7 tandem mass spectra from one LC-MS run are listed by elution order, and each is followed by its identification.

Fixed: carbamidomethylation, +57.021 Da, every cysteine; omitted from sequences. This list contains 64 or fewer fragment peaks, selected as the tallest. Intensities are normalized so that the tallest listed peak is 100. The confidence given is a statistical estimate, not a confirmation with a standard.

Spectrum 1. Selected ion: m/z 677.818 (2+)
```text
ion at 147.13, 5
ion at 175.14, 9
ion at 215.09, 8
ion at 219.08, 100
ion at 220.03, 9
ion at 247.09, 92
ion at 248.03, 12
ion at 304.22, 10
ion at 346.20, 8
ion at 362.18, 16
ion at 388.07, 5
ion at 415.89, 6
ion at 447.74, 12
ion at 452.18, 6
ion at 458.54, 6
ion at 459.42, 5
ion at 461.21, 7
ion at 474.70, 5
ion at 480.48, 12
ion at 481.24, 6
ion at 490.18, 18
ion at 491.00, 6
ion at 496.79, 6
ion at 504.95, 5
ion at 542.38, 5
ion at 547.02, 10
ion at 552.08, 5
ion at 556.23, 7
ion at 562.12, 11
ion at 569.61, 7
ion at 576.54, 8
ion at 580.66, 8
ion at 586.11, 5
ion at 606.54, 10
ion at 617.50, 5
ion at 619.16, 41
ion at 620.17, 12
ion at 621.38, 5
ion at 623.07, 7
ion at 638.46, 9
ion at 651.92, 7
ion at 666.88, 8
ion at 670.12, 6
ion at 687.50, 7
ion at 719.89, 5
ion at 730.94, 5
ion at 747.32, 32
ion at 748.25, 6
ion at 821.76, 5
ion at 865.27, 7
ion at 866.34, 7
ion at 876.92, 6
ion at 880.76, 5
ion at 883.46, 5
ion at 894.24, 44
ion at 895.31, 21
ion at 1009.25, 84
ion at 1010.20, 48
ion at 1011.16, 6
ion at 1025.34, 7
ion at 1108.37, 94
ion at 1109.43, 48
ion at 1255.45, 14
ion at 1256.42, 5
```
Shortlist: {"VFVDFQEGEER": 0.99}
Elemental formula: C60H87N15O21; Monoisotopic mass: 1353.6201 Da; Intensity explained: 71%; Protein match: Modulator of DNA gyrase family protein (HMPREF0389_01309, D6GT71)
Peak labels:
y1: 175.14
a2: 219.08
b2: 247.09
y2: 304.22
b3: 346.20
y7(2+): 447.74
b4: 461.21
y4: 490.18
y4 isotope: 491.00
y5: 619.16
y5 isotope: 620.17
y6: 747.32
y6 isotope: 748.25
b7: 865.27
y7: 894.24
y7 isotope: 895.31
y8: 1009.25
y8 isotope: 1010.20
y9: 1108.37
y9 isotope: 1109.43
y10: 1255.45
y10 isotope: 1256.42

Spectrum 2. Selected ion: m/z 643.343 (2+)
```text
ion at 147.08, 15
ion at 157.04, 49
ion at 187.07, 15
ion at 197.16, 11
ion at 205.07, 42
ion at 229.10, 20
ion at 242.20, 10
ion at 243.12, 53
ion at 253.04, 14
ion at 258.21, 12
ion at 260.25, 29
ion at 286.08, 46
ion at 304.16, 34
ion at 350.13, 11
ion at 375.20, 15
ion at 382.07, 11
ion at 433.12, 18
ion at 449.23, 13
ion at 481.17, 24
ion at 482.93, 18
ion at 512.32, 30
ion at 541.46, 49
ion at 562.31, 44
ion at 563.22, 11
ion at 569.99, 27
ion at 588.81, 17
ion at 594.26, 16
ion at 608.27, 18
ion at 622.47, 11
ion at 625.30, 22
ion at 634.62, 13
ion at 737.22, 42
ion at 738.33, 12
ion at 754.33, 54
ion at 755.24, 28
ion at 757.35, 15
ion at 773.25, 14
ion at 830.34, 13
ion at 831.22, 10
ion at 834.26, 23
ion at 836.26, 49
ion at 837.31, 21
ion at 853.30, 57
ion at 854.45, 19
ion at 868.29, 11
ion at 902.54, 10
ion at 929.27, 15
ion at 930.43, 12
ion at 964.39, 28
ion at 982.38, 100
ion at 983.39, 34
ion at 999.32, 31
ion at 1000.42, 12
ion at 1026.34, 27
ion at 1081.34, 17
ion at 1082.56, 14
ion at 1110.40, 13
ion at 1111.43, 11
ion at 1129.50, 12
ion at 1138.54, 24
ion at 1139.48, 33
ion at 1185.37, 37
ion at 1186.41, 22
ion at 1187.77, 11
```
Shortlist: {"FGVEVELHDLK": 0.99}
Elemental formula: C59H92N14O18; Monoisotopic mass: 1284.6714 Da; Intensity explained: 51%; Protein match: Translation elongation factor G (HMPREF0389_01086, D6GQW0)
Peak labels:
y1: 147.08
b2-H2O: 187.07
b2: 205.07
y2-H2O: 242.20
y2: 260.25
b3-H2O: 286.08
b3: 304.16
y3: 375.20
b4: 433.12
y4: 512.32
y9(2+): 541.46
y10(2+): 569.99
y5-NH3: 608.27
y5: 625.30
y6: 754.33
y6 isotope: 755.24
y7: 853.30
y7 isotope: 854.45
y8-H2O: 964.39
y8: 982.38
y8 isotope: 983.39
b9: 1026.34
y9: 1081.34
y10: 1138.54
b10: 1139.48

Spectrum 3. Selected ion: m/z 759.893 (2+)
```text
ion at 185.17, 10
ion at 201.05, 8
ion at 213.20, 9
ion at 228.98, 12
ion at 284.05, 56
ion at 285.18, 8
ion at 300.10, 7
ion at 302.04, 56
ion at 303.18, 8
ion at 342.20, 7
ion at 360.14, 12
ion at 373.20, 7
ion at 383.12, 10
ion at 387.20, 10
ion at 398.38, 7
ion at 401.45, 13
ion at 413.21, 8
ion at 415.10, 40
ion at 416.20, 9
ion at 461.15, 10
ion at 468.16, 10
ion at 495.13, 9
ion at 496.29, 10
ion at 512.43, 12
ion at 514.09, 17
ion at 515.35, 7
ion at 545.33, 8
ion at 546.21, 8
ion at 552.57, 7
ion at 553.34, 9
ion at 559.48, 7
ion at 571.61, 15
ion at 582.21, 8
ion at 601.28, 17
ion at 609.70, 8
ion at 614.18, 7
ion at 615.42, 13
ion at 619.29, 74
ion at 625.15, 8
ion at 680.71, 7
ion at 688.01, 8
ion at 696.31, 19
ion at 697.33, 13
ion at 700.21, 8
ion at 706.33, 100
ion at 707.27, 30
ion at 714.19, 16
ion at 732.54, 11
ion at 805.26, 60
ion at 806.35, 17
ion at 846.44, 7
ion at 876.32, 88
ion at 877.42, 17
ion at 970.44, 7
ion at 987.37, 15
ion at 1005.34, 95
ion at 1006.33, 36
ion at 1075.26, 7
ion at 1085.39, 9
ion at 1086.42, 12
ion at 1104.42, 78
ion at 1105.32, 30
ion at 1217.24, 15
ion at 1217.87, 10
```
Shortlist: {"DSVIVEAVSGTTGAGR": 0.99}
Elemental formula: C62H107N19O25; Monoisotopic mass: 1517.7686 Da; Intensity explained: 73%; Protein match: N-acetyl-gamma-glutamyl-phosphate reductase (argC, D6GTX7)
Peak labels:
b3-H2O: 284.05
b3: 302.04
y4-H2O: 342.20
y4: 360.14
b4: 415.10
b4 isotope: 416.20
y5: 461.15
b5-H2O: 496.29
b5: 514.09
y12(2+): 552.57
y13(2+): 609.70
y7: 619.29
b6-H2O: 625.15
b7-H2O: 696.31
y8: 706.33
y8 isotope: 707.27
b7: 714.19
y9: 805.26
y9 isotope: 806.35
y10: 876.32
y10 isotope: 877.42
y11-H2O: 987.37
y11: 1005.34
y11 isotope: 1006.33
y12-H2O: 1086.42
y12: 1104.42
y12 isotope: 1105.32

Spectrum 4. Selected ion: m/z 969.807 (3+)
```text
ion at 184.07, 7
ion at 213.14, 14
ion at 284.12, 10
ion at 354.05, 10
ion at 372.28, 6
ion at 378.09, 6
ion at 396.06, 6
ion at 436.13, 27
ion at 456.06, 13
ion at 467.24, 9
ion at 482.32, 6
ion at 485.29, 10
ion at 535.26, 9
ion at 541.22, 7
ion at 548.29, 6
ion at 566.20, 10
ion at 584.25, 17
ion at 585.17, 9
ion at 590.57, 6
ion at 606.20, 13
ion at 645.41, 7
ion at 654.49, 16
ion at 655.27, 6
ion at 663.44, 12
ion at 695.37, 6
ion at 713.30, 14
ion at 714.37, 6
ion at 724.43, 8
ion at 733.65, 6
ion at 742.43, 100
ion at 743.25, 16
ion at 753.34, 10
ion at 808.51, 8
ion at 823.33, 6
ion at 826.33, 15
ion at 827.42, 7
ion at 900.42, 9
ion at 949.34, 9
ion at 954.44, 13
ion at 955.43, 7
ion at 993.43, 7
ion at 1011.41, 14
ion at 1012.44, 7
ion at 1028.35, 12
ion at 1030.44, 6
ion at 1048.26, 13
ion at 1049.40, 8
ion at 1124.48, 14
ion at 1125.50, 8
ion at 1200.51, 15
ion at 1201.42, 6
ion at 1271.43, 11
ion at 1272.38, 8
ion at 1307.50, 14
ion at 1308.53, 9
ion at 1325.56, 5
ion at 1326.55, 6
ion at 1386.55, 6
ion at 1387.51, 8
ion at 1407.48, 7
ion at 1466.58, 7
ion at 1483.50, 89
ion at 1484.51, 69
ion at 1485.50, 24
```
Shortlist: {"AGPSTAVEIQGLNSVPDAGDQFFAVSSDK": 0.99}
Elemental formula: C126H195N33O46; Monoisotopic mass: 2906.3934 Da; Intensity explained: 73%; Protein match: Translation initiation factor IF-2 (infB, D6GRX2)
Peak labels:
b5-H2O: 396.06
y4: 436.13
b6: 485.29
y5: 535.26
b7-H2O: 566.20
b7: 584.25
b7 isotope: 585.17
y6: 606.20
b14-H2O(2+): 654.49
b14(2+): 663.44
b8-H2O: 695.37
b8: 713.30
b8 isotope: 714.37
y14(2+): 742.43
y7: 753.34
b9: 826.33
b9 isotope: 827.42
y8: 900.42
y18(2+): 949.34
b10: 954.44
b10 isotope: 955.43
b11-H2O: 993.43
b11: 1011.41
b11 isotope: 1012.44
y9: 1028.35
b12: 1124.48
b12 isotope: 1125.50
y11: 1200.51
y11 isotope: 1201.42
y12: 1271.43
y12 isotope: 1272.38
b14-H2O: 1307.50
b14-H2O isotope: 1308.53
b14: 1325.56
y13: 1386.55
y14-NH3: 1466.58
y14: 1483.50
y14 isotope: 1484.51

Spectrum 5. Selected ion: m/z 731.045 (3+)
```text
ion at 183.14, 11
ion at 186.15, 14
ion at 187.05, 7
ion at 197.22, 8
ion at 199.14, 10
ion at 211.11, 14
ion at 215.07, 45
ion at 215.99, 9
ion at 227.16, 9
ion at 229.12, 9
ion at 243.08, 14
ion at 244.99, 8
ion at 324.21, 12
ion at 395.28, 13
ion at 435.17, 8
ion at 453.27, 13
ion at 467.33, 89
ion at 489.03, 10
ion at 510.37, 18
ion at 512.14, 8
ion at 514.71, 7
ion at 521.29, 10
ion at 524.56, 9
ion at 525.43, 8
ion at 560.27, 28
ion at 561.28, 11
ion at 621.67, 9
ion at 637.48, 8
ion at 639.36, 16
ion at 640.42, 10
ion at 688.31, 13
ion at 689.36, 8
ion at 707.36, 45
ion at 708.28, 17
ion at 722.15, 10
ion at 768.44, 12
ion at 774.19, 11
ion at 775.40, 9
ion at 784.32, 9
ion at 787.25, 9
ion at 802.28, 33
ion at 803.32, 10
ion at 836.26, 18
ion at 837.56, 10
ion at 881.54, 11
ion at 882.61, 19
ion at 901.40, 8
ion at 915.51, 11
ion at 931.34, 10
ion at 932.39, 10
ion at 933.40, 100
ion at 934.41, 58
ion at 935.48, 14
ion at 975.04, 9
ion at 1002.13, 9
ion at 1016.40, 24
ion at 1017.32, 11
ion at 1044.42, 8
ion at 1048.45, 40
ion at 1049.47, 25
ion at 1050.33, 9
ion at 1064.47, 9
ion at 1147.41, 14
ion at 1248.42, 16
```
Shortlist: {"EIPLIADEYVDPEFGTGVVK": 0.99}
Elemental formula: C101H155N21O33; Monoisotopic mass: 2190.1096 Da; Intensity explained: 52%; Protein match: Valine--tRNA ligase (valS, D6GR27)
Peak labels:
a2: 215.07
y2-NH3: 229.12
b2: 243.08
b4-H2O: 435.17
b4: 453.27
y9(2+): 467.33
y10(2+): 524.56
y6: 560.27
y6 isotope: 561.28
b6: 637.48
y7: 707.36
y7 isotope: 708.28
b8: 881.54
y9: 933.40
y9 isotope: 934.41
y18(2+): 975.04
b9: 1044.42
y10: 1048.45
y10 isotope: 1049.47
y11: 1147.41

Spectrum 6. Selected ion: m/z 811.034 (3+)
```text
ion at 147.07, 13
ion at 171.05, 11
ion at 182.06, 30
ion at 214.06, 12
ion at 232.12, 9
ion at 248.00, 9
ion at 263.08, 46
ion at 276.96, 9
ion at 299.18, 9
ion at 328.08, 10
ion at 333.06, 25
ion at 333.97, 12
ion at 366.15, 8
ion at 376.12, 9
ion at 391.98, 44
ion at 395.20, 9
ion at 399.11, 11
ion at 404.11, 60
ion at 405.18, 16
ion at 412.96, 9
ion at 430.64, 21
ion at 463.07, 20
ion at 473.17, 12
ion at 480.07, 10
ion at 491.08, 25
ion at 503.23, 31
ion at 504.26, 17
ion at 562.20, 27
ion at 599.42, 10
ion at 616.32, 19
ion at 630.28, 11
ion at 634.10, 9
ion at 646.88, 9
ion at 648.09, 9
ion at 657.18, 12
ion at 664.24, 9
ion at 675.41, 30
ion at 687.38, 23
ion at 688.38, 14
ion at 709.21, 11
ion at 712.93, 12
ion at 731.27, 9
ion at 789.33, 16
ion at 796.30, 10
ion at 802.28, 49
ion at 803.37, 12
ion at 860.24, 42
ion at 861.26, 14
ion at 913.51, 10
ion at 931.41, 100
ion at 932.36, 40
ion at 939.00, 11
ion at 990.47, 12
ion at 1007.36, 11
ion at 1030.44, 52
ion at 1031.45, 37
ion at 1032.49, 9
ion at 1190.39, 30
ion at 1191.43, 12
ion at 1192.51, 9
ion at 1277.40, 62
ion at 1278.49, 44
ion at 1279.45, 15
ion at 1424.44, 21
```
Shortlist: {"DM[Oxidation]EVALNAFM[Oxidation]SCVEDALVAGEK": 0.99}
Elemental formula: C101H163N25O38S3; Monoisotopic mass: 2430.0753 Da; Intensity explained: 73%; Protein match: DNA-binding protein HU (hup, D6GS02)
Peak labels:
y1: 147.07
b2: 263.08
y3: 333.06
b3: 391.98
y4: 404.11
y4 isotope: 405.18
a4: 463.07
b4-H2O: 473.17
b4: 491.08
y5: 503.23
b5: 562.20
y6: 616.32
y12-H2O(2+): 630.28
b6-H2O: 657.18
b6: 675.41
y7: 687.38
y13(2+): 712.93
b7: 789.33
y8: 802.28
y8 isotope: 803.37
b8: 860.24
b8 isotope: 861.26
y9: 931.41
y9 isotope: 932.36
b9: 1007.36
y10: 1030.44
y10 isotope: 1031.45
y11: 1190.39
y11 isotope: 1191.43
y12: 1277.40
y12 isotope: 1278.49
y13: 1424.44

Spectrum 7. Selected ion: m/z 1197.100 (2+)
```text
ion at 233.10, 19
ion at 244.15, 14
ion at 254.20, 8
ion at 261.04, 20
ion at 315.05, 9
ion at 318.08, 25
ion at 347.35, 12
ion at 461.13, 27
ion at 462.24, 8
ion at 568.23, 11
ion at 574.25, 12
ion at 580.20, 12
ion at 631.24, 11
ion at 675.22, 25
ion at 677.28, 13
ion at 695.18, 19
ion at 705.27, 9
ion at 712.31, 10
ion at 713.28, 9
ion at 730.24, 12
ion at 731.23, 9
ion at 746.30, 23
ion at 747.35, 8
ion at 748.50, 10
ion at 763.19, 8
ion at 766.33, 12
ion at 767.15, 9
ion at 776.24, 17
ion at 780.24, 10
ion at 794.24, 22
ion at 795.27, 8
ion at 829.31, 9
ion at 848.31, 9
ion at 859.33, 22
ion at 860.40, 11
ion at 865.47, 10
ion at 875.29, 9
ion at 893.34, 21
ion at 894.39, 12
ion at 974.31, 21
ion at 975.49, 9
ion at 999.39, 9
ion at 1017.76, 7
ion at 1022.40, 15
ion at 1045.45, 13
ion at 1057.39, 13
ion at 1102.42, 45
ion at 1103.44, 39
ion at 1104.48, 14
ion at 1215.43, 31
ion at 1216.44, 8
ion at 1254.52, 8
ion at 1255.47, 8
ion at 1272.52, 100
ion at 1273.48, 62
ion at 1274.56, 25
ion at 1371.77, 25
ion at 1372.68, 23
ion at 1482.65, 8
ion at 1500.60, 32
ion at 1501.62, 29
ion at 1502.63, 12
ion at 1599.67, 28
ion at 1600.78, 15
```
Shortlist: {"M[Oxidation]LGFDDVVEVGLGADIATINEAK": 0.99}
Elemental formula: C104H169N25O37S; Monoisotopic mass: 2392.1832 Da; Intensity explained: 76%; Protein match: 4Fe-4S binding domain protein (HMPREF0389_01130, D6GSP3)
Peak labels:
a2: 233.10
b2: 261.04
b3: 318.08
y4: 461.13
y4 isotope: 462.24
y5: 574.25
b5: 580.20
y6: 675.22
b6-H2O or y14-H2O(2+): 677.28
b6: 695.18
y7: 746.30
y7 isotope: 747.35
a7: 766.33
b7-H2O: 776.24
b7: 794.24
b7 isotope: 795.27
y8: 859.33
y8 isotope: 860.40
b8-H2O: 875.29
b8: 893.34
b8 isotope: 894.39
y9: 974.31
y9 isotope: 975.49
b9: 1022.40
y10: 1045.45
y11: 1102.42
y11 isotope: 1103.44
y12: 1215.43
y12 isotope: 1216.44
y13-H2O: 1254.52
y13: 1272.52
y13 isotope: 1273.48
y14: 1371.77
y14 isotope: 1372.68
y15-H2O: 1482.65
y15: 1500.60
y15 isotope: 1501.62
y16: 1599.67
y16 isotope: 1600.78

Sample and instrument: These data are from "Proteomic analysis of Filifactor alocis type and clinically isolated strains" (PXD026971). In terms of species, the sample is from Filifactor alocis. The study compares the whole proteomes of a Filifactor alocis reference strain and nine clinical oral isolates by label-free quantification, in triplicate cultures per strain. Strains carrying the RTX toxin gene ftxA are compared with strains lacking it. The digesting enzyme was trypsin. Instrument used: Orbitrap Fusion. Fragmentation used: HCD. MS2 resolution: low (0.5 m/z tolerance).